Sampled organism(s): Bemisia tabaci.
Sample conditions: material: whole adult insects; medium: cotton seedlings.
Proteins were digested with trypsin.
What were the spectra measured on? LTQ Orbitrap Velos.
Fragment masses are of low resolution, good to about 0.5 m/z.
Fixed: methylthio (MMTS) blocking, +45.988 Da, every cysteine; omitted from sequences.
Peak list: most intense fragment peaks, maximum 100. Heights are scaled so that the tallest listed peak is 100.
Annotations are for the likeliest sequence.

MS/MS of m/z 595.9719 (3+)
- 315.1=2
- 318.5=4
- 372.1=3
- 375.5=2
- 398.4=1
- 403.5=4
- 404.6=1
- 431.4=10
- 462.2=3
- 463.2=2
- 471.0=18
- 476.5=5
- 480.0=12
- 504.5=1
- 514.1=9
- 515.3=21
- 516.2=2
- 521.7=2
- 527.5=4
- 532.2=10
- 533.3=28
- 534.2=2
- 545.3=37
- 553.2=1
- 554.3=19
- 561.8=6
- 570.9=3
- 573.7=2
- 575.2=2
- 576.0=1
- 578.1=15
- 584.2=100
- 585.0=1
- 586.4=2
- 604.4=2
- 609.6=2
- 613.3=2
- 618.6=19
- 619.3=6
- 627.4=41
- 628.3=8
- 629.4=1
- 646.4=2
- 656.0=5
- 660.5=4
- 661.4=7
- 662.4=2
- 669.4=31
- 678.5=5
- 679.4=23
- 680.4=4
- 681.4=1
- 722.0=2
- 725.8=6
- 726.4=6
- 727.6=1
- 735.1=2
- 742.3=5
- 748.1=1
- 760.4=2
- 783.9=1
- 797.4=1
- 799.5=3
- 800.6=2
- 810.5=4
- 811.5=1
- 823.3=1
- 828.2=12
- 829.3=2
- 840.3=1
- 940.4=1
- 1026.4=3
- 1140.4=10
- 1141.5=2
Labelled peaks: y5 at 533.3, y9++ at 480.0, y10++ at 554.3, y12++ at 678.5, b5 at 532.2, b6 at 679.4, b7 at 828.2, b9 at 1026.4, b10 at 1140.4, b10++ at 570.9, b11++ at 627.4, b12++ at 656.0, y5-H2O at 515.3, y7-H2O at 742.3, y9-H2O++ at 471.0, y10-H2O++ at 545.3, y12-H2O++ at 669.4, b6-H2O at 661.4, b10-H2O++ at 561.8, y8++ or b4 at 431.4, b9++ or b5-H2O at 514.1, y5-H2O isotope at 516.2, y5 isotope at 534.2, b6-H2O isotope at 662.4, b6 isotope at 680.4, b7 isotope at 829.3, b10 isotope at 1141.5
Suggested sequence: LGFLTFCPTNLGTTVR (confidence 99%)
PTMs: only the fixed ones
Molecular formula: C80H128N20O22S2
Explained intensity: 58%
Bond coverage: 8 of 15
Neutral mass: 1784.894 Da